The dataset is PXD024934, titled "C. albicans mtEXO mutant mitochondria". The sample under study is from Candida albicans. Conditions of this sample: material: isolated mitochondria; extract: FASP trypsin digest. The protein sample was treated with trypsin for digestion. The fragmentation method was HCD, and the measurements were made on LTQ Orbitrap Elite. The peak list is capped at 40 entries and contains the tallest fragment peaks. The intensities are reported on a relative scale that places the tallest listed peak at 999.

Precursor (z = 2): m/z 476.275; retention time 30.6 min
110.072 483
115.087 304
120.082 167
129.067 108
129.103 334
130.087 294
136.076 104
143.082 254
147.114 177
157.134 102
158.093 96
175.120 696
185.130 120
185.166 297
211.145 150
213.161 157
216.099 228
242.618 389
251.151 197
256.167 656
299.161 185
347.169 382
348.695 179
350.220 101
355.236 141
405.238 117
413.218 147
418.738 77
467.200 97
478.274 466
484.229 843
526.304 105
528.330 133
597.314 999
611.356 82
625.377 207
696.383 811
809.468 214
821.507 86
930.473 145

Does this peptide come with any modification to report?
No, there is none to report.

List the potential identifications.
AAIVLHGDR
Posterior probability: 99%

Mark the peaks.
175.120 y1 | 347.169 y3 | 484.229 y4 | 242.618 y4²⁺ | 597.314 y5 | 299.161 y5²⁺ | 696.383 y6 | 348.695 y6²⁺ | 809.468 y7 | 405.238 y7²⁺ | 143.082 b2 | 256.167 b3 | 355.236 b4 | 158.093 y1-NH3 | 467.200 y4-NH3 | 115.087 a2 | 157.134 internal AI-CO | 185.130 internal AI | 185.166 internal IV-CO | 213.161 internal IV | 251.151 internal LH | 350.220 internal VLH | 110.072 immonium H

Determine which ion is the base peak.
For m/z 597.314, the assignment is y5: the last 5 residues (LHGDR), charge 1+.